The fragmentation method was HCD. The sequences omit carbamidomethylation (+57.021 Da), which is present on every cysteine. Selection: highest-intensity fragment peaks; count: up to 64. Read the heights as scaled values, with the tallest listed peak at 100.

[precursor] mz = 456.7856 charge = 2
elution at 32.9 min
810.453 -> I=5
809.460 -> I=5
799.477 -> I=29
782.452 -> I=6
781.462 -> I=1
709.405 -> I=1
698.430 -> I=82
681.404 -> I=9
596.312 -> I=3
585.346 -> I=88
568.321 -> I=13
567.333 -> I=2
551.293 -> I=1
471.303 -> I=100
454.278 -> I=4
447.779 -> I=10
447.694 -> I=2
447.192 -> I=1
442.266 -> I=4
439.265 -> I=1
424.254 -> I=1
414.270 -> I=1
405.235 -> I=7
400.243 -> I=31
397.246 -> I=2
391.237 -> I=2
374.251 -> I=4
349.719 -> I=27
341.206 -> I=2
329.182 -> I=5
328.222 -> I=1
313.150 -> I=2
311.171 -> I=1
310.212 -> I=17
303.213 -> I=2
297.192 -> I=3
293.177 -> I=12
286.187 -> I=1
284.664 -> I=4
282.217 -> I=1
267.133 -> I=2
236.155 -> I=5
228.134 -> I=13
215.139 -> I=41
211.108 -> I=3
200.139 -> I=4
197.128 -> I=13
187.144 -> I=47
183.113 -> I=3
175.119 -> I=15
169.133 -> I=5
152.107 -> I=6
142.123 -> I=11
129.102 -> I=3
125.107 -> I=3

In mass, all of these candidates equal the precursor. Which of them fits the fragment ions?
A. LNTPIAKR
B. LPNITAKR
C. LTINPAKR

C (LTINPAKR).

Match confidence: confident
Labelled peaks: 471.303 = y4 | 585.346 = y5 | 698.430 = y6 | 187.144 = a2 | 215.139 = b2 | 400.243 = y7^2+ | 799.477 = y7 | 349.719 = y6^2+ | 310.212 = b3-H2O | 175.119 = y1 | 228.134 = internal-IN | 568.321 = y5-NH3 | 197.128 = b2-H2O | 293.177 = y5^2+ | 447.779 = parent-H2O^2+ | 681.404 = y6-NH3 | 782.452 = y7-NH3 | 236.155 = y4^2+ | 329.182 = internal-TIN | 454.278 = y4-NH3 | 200.139 = internal-AK | 284.664 = y5-NH3^2+ | 442.266 = b4 | 374.251 = y3 | 297.192 = internal-PAK | 341.206 = y6-NH3^2+ | 391.237 = y7-H2O^2+ | 303.213 = y2 | 414.270 = a4 | 424.254 = b4-H2O | 311.171 = internal-TIN-H2O | 328.222 = b3 | 286.187 = y2-NH3 | 781.462 = y7-H2O